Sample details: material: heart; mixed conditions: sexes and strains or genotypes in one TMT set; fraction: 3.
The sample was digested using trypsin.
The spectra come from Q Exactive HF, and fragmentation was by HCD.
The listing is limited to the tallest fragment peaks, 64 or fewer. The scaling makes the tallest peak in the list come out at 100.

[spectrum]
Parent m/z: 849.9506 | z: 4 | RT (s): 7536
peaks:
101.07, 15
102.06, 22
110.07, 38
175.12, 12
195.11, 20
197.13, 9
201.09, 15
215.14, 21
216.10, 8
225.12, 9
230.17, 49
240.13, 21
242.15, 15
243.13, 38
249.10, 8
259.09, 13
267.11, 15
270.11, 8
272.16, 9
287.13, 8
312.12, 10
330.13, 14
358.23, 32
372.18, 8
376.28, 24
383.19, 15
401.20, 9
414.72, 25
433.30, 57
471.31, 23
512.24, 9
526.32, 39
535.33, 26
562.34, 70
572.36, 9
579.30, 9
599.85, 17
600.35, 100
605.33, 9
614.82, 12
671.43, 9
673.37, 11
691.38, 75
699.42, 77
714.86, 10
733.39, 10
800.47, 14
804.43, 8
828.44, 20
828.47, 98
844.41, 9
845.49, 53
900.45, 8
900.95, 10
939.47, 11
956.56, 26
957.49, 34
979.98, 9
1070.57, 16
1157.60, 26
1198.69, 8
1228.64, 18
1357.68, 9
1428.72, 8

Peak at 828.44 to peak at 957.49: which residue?
Observed difference: 129.05. Matching residue: glutamate (E). Residue mass: 129.04.

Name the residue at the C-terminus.
It is lysine (K).

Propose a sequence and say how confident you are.
* QLEVEK(+229.16)LELQSALEEAEASLEHEEGK(+229.16) - 98%

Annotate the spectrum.
101.07: a1+, 102.06: imm(E), 110.07: imm(H), 201.09: int(EA), 215.14: int(LE-CO), 216.10: int(QS), 225.12: b2-NH3+, 230.17: intact tag, 242.15: b2+, 243.13: int(LE), 249.10: int(EH-H2O), 259.09: int(EE), 267.11: int(EH), 272.16: int(SAL), 287.13: int(QSA), 312.12: int(EEA-H2O), 330.13: int(EEA), 372.18: int(LEE), 376.28: y1+, 401.20: int(SALE), 414.72: y5++, 433.30: y2+, 526.32: b7-H2O++, 535.33: b7++, 562.34: y3+, 579.30: y8++, 599.85: b8++, 614.82: y9++, 673.37: y4-H2O+, 691.38: y4+, 714.86: y11++, 828.44: y5+, 900.45: y14++, 900.95: y14++ isotope, 939.47: y6-H2O+, 956.56: b6+, 957.49: y6+, 1070.57: y7+, 1157.60: y8+, 1198.69: b8+, 1228.64: y9+, 1357.68: y10+, 1428.72: y11+

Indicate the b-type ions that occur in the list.
b2, b6, b7 and b8.

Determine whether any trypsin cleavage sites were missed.
Missed cleavage count: 1; located after K6.

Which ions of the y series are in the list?
y1, y2, y3, y4, y5, y6, y7, y8, y9, y10, y11 and y14.

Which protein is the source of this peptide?
Myosin-6 (Myh6, Q02566), residues 1534 to 1559.